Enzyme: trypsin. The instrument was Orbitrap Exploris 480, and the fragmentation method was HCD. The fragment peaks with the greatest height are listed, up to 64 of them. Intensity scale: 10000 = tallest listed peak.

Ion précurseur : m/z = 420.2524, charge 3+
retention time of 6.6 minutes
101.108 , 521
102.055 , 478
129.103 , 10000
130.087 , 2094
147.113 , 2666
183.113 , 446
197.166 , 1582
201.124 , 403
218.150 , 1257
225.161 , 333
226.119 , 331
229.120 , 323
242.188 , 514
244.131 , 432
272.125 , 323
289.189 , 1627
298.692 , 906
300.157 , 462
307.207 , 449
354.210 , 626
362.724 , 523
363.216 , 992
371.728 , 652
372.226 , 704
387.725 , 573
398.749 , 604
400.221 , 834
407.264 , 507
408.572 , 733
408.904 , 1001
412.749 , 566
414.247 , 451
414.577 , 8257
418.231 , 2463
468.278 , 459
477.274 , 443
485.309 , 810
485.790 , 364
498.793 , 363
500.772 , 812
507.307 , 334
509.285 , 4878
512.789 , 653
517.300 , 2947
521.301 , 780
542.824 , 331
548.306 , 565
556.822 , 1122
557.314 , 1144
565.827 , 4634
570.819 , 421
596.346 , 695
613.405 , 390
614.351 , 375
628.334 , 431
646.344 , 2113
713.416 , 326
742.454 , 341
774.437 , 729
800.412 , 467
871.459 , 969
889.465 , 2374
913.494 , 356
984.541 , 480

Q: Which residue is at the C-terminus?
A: The residue is lysine (K).

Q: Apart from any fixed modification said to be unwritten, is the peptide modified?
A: No modification to report.

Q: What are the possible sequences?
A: KIKDKEVEAAK
Posterior probability: 99%

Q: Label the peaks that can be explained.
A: a(1) (101.11) | Imm-E (102.06) | y(1)-H2O (129.10) | y(1)-NH3 (130.09) | y(1) (147.11) | y(2)-NH3 (201.12) | y(2) (218.15) | b(2)-NH3 (225.16) | int EV (229.12) | b(2) (242.19) | int KD (244.13) | int EAA (272.13) | y(3) (289.19) | b(5)-NH3^2 (298.69) | int VEA (300.16) | b(5)^2 (307.21) | b(6)-H2O^2 (362.72) | b(6)-NH3^2 (363.22) | b(6)^2 (371.73) | int KDK (372.23) | y(7)^2 (387.73) | y(4)-H2O (400.22) | b(7)-NH3^2 (412.75) | parent-H2O^3 (414.25) | parent-NH3^3 (414.58) | y(4) (418.23) | b(4)-NH3 (468.28) | b(8)-NH3^2 (477.27) | b(4) (485.31) | b(8)^2 (485.79) | y(9)-NH3^2 (500.77) | y(9)^2 (509.29) | b(9)-NH3^2 (512.79) | y(5) (517.30) | b(9)^2 (521.30) | b(10)-NH3^2 (548.31) | b(10)^2 (556.82) | y(10)-NH3^2 (557.31) | y(10)^2 (565.83) | b(5) (613.41) | y(6)-H2O (628.33) | y(6) (646.34) | b(6) (742.45) | y(7) (774.44) | y(8)-H2O (871.46) | y(8) (889.47)